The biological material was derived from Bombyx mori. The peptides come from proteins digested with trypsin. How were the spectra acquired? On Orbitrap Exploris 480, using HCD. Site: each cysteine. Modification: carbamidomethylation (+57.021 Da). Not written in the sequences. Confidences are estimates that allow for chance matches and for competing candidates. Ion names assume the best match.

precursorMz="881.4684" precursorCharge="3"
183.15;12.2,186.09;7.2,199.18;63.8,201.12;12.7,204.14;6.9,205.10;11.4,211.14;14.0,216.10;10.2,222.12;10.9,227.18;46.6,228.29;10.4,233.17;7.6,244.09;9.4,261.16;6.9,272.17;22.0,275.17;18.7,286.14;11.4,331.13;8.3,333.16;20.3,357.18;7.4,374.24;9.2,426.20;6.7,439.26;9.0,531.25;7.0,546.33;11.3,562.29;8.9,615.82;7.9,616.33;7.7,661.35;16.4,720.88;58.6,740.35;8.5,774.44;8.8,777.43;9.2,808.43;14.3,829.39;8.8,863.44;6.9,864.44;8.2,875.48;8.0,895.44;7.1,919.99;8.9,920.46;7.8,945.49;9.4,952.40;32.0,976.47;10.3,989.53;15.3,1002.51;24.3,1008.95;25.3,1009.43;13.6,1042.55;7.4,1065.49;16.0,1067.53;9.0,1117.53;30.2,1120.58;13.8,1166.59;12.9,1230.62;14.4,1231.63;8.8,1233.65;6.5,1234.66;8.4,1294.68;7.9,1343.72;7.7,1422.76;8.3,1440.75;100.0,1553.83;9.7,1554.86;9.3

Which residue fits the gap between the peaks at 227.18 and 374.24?
The gap comes to 147.06. The residue that fits is phenylalanine (F), residue mass 147.07.

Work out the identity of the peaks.
275.17 y3 +GAK | 546.33 y6 +TAV | 661.35 y7 +D | 808.43 y8 +F | 945.49 y9 +H | 1002.51 y10 +G | 1117.53 y11 +D | 1230.62 y12 +I | 615.82 y12++ | 1343.72 y13 +L | 1440.75 y14 +P | 720.88 y14++ | 1553.83 y15 +L | 777.43 y15++ | 919.99 y18++ +GDL | 1042.55 y21++ +SSA | 227.18 b2 +LL | 374.24 b3 +F | 976.47 b10 | 201.12 y2-NH3 | 1422.76 y14-H2O | 199.18 a2 | 875.48 prec-H2O+++ | 183.15 LP-CO internal | 186.09 GQ internal | 205.10 FG internal | 211.14 LP internal | 216.10 QS internal | 233.17 LF-CO internal | 244.09 AGD internal | 261.16 LF internal | 286.14 GDL internal | 331.13 SAGD internal | 333.16 FGQ internal | 357.18 AGDL internal | 439.26 DLLP internal

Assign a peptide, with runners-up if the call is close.
LLFGQSSAGDLLPLIDGHFDTAVGAK - confident

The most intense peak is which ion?
Identity of m/z 1440.75: y14 - the last 14 residues (PLIDGHFDTAVGAK), charge 1+.